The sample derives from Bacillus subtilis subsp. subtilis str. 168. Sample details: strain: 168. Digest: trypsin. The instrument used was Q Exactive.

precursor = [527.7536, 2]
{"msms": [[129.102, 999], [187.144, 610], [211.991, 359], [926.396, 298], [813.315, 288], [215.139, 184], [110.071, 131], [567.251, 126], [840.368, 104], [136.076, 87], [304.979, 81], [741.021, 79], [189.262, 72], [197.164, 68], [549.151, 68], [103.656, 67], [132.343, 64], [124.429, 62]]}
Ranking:
1. KLMDDNYR (90%)
Modified residues: none
Chemical formula: C44H71N13O15S
Backbone bonds with an ion: 3 of 7
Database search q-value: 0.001
Order taken from the database: M3-D4, D5-R8
Ions assigned: 136.08 = imm(Y), 567.25 = y(4), 813.32 = y(6), 926.40 = y(7)